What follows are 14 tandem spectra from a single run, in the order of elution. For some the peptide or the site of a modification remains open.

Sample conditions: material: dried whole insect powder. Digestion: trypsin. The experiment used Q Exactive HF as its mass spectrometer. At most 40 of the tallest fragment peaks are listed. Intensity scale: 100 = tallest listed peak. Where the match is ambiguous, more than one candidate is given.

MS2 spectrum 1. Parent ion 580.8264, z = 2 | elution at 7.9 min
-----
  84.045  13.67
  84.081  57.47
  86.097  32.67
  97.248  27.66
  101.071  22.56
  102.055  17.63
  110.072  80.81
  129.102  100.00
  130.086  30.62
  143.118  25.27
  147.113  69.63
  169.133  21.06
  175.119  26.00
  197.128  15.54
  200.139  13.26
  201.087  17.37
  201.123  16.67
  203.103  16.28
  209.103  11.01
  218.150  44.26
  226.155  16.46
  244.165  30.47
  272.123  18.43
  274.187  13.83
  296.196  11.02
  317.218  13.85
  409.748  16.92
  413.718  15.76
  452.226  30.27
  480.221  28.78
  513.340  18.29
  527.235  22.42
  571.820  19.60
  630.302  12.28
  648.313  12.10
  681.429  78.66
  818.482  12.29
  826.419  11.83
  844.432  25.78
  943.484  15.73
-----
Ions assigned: 84.08 imm(K-NH3), 110.07 imm(H), 129.10 y1-H2O+, 130.09 y1-NH3+, 147.11 y1+, 169.13 PV-CO internal, 197.13 PV internal, 200.14 y2-H2O+, 201.12 y2-NH3+, 209.10 AH internal, 218.15 y2+, 272.12 b3+, 296.20 PVV internal, 317.22 y3+, 409.75 y8++, 413.72 b9-H2O++, 452.23 a5+, 480.22 b5+, 513.34 y5+, 571.82 prec-H2O++, 630.30 b7-H2O+, 648.31 b7+, 681.43 y7+, 818.48 y8+, 826.42 b9-H2O+, 844.43 b9+
Candidate peptides:
1) E(+14.02)AGAHPAPVVAK (70%)
2) none of these (30%)

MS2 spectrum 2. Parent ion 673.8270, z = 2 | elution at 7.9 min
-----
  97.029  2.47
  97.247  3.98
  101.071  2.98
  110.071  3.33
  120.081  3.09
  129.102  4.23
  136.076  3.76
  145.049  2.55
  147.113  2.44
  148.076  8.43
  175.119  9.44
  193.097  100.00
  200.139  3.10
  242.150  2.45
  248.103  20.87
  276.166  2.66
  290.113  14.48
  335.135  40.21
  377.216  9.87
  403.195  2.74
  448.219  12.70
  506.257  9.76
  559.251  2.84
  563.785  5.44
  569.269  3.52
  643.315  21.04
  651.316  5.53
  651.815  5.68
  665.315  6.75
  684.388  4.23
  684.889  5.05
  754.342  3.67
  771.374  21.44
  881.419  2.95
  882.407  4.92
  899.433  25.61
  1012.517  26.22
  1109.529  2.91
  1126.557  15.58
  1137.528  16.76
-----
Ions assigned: 101.07 imm(Q), 110.07 imm(H), 136.08 imm(Y), 175.12 y1+, 193.10 a1+, 242.15 LQ internal, 276.17 y2+, 335.14 b2+, 377.22 y3+, 448.22 b3+, 506.26 y4+, 559.25 b4-NH3+, 563.79 y9++, 643.32 y5+, 665.32 prec-NH3++, 754.34 y6-NH3+, 771.37 y6+, 881.42 y7-H2O+, 882.41 y7-NH3+, 899.43 y7+, 1012.52 y8+, 1109.53 y9-NH3+, 1126.56 y9+
Candidate peptides:
1) (+57.02)-YNLQQHETTR (85%)
2) none of these (15%)
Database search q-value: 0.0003 | Residues whose order the peaks leave open: none

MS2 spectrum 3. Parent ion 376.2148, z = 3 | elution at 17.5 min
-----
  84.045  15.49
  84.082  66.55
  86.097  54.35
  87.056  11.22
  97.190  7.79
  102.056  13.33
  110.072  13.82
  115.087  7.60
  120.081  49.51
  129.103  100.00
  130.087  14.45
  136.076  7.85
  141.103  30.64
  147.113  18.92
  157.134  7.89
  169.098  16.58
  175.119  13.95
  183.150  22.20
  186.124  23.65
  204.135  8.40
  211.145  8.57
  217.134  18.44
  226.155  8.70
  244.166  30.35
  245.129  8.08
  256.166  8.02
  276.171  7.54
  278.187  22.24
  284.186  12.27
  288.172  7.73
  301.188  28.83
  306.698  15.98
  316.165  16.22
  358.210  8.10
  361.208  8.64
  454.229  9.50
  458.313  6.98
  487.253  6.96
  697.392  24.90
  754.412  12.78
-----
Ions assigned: 84.05 imm(E-H2O), 84.08 imm(K-NH3), 86.10 imm(L/I), 87.06 imm(N), 102.06 imm(E), 120.08 imm(F), 129.10 y1-H2O+, 130.09 y1-NH3+, 147.11 y1+, 226.16 y2-H2O+, 244.17 y2+, 358.21 y3+, 454.23 PIEN internal, 487.25 y4+, 697.39 y6+
Candidate peptides:
1) (+57.02)-PFKPIENPK (45%)
2) PFK(+57.02)PIENPK (25%)
3) none of these (30%)

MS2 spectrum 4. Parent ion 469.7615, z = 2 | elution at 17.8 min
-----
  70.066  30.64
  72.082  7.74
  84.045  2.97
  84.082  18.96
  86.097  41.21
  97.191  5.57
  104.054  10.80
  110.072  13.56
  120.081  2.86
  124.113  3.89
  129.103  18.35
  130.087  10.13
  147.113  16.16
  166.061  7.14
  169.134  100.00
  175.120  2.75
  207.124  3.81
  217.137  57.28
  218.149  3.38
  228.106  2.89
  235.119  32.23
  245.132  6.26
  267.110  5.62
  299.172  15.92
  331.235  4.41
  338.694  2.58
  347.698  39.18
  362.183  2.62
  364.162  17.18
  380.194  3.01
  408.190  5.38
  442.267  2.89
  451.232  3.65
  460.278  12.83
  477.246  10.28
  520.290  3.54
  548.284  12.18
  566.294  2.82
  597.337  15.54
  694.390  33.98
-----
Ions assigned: nothing assigned
Candidate peptides: no peptide assigned

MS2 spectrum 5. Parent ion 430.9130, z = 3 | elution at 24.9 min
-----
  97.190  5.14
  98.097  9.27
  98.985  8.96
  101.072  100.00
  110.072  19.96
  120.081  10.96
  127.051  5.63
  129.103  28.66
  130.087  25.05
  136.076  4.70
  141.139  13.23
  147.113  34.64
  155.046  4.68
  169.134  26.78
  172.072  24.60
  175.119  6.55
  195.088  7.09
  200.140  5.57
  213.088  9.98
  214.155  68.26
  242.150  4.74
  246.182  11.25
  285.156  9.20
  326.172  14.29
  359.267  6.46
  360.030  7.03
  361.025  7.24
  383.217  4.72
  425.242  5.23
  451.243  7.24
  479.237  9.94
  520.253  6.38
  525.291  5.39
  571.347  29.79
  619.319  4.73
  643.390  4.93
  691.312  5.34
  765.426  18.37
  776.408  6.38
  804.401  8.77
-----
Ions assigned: 101.07 a1+, 110.07 imm(H), 129.10 y1-H2O+, 130.09 y1-NH3+, 147.11 y1+, 172.07 GN internal, 195.09 GH internal, 213.09 PD internal, 214.16 a2+, 242.15 b2+, 246.18 y2+, 285.16 LGN internal, 326.17 PDI internal, 359.27 y3+, 383.22 y7++, 425.24 PDIV internal, 525.29 y10++, 571.35 y5+, 765.43 y7+
Candidate peptides:
1) (+57.02)-ALGNIGHPDIVK (65%)
2) none of these (35%)

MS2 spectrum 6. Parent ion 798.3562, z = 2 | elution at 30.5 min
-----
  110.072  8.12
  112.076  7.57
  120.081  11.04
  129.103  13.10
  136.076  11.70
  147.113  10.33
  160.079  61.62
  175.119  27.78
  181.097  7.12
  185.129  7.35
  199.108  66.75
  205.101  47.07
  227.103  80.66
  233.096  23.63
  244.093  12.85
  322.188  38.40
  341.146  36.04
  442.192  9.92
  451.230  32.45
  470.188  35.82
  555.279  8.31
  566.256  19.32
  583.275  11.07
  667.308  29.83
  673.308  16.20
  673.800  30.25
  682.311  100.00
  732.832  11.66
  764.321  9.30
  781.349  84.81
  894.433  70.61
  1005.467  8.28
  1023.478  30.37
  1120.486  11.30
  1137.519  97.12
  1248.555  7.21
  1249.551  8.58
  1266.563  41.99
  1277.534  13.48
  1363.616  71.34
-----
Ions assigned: 120.08 imm(F), 175.12 y1+, 181.10 TP-H2O internal, 199.11 TP internal, 205.10 a2+, 227.10 PE internal, 233.10 b2+, 244.09 EN internal, 322.19 y2+, 341.15 PEN internal, 442.19 TPEN internal, 451.23 y3+, 470.19 PENE internal, 566.26 y4+, 583.28 PENEL internal, 667.31 y5+, 673.31 y11-H2O++, 673.80 y11-NH3++, 682.31 y11++, 732.83 y12++, 764.32 y6-NH3+, 781.35 y6+, 894.43 y7+, 1005.47 y8-H2O+, 1023.48 y8+, 1120.49 y9-NH3+, 1137.52 y9+, 1248.56 y10-H2O+, 1249.55 y10-H2O+ isotope, 1266.56 y10+, 1363.62 y11+
Candidate peptides:
1) MTPENELNTDEFR (99%)
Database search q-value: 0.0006 | Residues whose order the peaks leave open: none

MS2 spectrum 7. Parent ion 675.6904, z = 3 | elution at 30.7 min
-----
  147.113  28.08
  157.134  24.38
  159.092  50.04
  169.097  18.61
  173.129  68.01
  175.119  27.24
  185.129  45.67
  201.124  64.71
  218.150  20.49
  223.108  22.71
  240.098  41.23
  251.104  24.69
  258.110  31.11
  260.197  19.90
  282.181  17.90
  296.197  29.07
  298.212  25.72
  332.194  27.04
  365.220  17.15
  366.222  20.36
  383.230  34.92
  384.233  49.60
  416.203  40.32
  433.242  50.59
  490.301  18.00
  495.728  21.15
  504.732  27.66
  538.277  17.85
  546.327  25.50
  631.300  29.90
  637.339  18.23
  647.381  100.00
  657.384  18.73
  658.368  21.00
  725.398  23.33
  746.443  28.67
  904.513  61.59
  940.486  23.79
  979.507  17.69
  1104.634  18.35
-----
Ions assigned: 147.11 y1+, 173.13 a2+, 201.12 b2+, 218.15 y2+, 296.20 b3-H2O+, 332.19 y3+, 433.24 y4+, 495.73 b9-H2O++, 504.73 b9++, 546.33 y5+, 631.30 b12-H2O++, 746.44 y7+, 904.51 y9+, 1104.63 y11+
Candidate peptides:
1) LSLMHSHN(+0.98)SIGTVTLTNAK (85%)
2) none of these (15%)
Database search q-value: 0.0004 | Residues whose order the peaks leave open: L1-S2, L3-N8, G11-T12, V13-T14

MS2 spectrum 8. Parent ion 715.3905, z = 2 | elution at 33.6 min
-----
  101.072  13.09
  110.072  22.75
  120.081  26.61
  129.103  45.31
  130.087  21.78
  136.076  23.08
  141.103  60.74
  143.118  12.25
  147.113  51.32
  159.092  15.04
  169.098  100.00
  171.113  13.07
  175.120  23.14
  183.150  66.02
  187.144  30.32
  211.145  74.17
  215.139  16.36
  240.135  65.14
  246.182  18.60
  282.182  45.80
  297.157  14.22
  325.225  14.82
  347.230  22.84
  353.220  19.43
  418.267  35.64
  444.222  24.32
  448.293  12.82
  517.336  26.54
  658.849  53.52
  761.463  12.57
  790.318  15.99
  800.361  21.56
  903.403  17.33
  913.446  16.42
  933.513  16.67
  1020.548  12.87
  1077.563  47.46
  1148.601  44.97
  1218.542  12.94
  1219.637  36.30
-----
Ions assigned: 120.08 imm(F), 129.10 y1-H2O+, 130.09 y1-NH3+, 141.10 PA-CO internal, 143.12 VA-CO internal, 147.11 y1+, 169.10 PA internal, 171.11 VA internal, 183.15 a2+, 211.15 b2+, 240.14 PAA internal, 246.18 y2+, 282.18 b3+, 297.16 PAAG internal, 325.23 a4+, 347.23 y3+, 353.22 b4+, 418.27 y4+, 517.34 y5+
Candidate peptides:
1) LPAAGAGD(-18.01)MFVATVK (80%)
2) none of these (20%)

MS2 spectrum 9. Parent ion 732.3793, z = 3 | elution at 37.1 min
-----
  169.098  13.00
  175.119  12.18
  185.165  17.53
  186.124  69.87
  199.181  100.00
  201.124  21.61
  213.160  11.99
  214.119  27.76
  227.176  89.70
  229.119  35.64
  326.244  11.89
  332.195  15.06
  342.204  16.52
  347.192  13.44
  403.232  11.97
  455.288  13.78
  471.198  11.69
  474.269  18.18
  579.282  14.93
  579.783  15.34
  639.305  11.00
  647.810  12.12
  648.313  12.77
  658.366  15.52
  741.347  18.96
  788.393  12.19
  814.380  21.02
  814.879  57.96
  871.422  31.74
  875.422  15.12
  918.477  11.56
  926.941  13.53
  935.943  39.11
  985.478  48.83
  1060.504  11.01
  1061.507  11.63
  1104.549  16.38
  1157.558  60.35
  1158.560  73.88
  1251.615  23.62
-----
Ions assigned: nothing assigned
Candidate peptides: unassigned

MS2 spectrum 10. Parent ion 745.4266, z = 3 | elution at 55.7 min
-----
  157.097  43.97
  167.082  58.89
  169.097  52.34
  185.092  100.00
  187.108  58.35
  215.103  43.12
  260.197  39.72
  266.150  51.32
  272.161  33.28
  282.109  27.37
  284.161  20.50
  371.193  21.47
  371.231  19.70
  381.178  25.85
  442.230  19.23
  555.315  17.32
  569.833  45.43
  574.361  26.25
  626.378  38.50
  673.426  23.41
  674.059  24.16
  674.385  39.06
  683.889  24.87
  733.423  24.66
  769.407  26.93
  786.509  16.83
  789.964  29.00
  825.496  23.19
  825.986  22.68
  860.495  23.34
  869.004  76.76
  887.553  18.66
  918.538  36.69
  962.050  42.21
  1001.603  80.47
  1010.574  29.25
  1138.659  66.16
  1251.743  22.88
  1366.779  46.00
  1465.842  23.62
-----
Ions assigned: 260.20 y2+, 569.83 y10++, 626.38 y11++, 1138.66 y10+, 1251.74 y11+
Candidate peptides:
1) EVPGQKPVFLTPLTSLEHLK via the M+1 peak (50%)
2) none of these (50%)

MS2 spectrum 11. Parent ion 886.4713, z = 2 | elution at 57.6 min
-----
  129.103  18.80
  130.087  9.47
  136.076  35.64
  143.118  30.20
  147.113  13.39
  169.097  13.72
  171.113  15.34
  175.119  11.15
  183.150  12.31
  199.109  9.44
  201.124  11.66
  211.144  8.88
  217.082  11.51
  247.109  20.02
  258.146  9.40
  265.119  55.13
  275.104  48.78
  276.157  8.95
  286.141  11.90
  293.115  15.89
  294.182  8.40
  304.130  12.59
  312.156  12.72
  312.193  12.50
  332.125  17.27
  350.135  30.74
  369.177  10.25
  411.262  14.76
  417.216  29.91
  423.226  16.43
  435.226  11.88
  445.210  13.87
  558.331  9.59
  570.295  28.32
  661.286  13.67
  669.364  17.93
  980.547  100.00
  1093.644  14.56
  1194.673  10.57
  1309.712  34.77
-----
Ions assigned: 129.10 y1-H2O+, 130.09 y1-NH3+, 136.08 imm(Y), 143.12 GI-CO internal, 147.11 y1+, 171.11 GI internal, 201.12 SL internal, 258.15 y2-H2O+, 265.12 a2+, 275.10 b2-H2O+, 276.16 y2+, 286.14 GID internal, 293.12 b2+, 332.13 b3-H2O+, 350.14 b3+, 423.23 y3+, 445.21 b4-H2O+, 570.30 y4+, 669.36 y5+, 1194.67 y10+, 1309.71 y11+
Candidate peptides:
1) EYGIDVIP(+15.99)SLVFFEK (70%)
2) none of these (30%)

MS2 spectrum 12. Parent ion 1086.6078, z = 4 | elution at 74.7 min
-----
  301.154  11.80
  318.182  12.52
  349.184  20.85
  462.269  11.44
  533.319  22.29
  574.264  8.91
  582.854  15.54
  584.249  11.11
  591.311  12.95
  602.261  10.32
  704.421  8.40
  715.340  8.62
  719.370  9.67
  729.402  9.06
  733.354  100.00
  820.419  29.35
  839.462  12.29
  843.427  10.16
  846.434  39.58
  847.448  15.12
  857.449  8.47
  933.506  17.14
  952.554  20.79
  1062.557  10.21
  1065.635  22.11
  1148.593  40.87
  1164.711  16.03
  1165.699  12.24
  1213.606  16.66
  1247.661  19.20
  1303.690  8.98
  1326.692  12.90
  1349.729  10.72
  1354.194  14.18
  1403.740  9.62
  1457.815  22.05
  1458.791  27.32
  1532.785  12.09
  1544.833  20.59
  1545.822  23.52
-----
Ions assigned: nothing assigned
Candidate peptides: unassigned

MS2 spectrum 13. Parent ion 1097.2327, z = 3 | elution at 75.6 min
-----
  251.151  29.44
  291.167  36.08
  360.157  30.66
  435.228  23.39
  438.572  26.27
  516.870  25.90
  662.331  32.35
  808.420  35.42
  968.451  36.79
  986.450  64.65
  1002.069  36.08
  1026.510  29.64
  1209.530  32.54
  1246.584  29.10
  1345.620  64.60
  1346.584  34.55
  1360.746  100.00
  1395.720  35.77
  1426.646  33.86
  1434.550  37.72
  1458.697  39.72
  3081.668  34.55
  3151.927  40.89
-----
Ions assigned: 251.15 b2+, 291.17 y3+, 360.16 PFD internal, 808.42 y8+, 968.45 b9-H2O+, 986.45 b9+, 1345.62 b12+, 1360.75 y13+, 1458.70 b13+
Candidate peptides:
1) HLDSIADSFPFDINNLEPLIQTAMTTLGSK via the M+1 peak (55%)
2) none of these (45%)

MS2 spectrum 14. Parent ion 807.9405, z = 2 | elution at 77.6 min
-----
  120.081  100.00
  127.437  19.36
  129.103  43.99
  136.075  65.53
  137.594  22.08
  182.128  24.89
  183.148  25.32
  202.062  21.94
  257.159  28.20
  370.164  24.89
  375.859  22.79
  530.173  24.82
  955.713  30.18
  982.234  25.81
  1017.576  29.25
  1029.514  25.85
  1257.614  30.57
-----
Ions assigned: 120.08 imm(F), 257.16 b2+, 1017.58 b8-H2O+
Candidate peptides:
1) KQRLLHMQEQFR via the M+1 peak (25%)
2) none of these (75%)